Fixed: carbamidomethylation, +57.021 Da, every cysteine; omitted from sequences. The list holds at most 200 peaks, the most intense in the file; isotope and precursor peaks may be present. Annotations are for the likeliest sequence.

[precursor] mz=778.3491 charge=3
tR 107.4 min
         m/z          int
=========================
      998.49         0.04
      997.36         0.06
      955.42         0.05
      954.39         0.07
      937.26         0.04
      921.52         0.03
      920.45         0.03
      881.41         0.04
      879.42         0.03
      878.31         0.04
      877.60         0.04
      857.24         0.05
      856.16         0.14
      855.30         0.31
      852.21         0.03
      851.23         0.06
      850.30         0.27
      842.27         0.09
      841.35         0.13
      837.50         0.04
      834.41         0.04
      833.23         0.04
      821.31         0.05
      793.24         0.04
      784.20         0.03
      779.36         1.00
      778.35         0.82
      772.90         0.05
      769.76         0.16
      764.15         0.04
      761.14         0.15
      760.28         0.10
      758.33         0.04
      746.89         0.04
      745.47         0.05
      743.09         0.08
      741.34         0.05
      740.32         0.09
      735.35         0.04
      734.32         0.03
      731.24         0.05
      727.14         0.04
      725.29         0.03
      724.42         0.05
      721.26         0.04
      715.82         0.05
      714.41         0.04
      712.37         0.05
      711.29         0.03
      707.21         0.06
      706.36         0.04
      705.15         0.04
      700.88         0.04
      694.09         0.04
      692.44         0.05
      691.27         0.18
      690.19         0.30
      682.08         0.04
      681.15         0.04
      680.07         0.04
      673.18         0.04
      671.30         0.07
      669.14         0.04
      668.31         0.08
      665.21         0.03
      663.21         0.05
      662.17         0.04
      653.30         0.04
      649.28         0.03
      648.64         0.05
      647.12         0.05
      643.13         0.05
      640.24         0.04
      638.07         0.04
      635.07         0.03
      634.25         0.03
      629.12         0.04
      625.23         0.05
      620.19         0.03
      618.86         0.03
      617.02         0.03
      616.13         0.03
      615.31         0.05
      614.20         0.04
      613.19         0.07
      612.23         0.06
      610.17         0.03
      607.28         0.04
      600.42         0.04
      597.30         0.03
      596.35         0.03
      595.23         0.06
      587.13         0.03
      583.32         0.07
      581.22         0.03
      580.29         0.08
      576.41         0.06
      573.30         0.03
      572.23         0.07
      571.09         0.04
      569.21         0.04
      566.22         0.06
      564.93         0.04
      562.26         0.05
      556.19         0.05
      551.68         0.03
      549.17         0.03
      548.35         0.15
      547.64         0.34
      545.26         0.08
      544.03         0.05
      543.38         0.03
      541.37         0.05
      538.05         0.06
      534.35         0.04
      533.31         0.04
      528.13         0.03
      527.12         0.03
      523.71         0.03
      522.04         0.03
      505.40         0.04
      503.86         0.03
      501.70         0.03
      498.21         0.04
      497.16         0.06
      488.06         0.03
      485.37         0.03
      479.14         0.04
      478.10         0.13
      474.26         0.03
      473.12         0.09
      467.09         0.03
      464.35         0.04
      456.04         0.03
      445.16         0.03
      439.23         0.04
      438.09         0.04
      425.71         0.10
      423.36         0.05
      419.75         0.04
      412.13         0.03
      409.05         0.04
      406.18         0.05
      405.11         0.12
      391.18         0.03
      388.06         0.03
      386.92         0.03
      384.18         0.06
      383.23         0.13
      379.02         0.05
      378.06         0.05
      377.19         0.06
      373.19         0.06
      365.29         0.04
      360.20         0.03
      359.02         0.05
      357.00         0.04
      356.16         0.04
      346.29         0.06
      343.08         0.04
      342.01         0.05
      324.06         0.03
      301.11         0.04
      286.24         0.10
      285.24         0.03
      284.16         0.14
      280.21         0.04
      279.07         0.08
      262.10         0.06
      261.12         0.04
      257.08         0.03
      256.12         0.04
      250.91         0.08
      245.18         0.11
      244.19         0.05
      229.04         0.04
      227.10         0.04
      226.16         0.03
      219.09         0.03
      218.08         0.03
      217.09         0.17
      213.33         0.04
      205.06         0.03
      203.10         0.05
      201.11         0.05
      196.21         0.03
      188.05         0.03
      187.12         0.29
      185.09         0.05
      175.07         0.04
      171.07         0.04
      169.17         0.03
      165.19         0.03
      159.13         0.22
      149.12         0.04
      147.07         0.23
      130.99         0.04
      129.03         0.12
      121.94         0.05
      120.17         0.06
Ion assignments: 129.03: y1-H2O, 147.07: y1, 187.12: b2, 261.12: y2, 286.24: b3, 383.23: b4, 425.71: y7 2+, 478.10: y4, 479.14: y4 iso1, 569.21: b5, 690.19: y6, 691.27: y6 iso1, 850.30: y7, 851.23: y7 iso1, 997.36: y8, 998.49: y8 iso1
Peptide call: SVVPWVNDQDVPFCPDCGNK, probability 99%
Chemical formula: C101H149N27O33S2 | Bond coverage: 10 of 19

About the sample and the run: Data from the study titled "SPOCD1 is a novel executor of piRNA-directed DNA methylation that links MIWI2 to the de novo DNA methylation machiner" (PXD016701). The analysed material came from Mus musculus. The sample: material: foetal testis; time: embryonic day 16.5; genotype: wild type; treatment: benzonase; extract: anti-HA immunoprecipitation. For digestion, trypsin was used. The spectra come from Orbitrap Fusion Lumos, and fragmentation was by HCD. Fragment masses are of low resolution, good to about 0.5 m/z.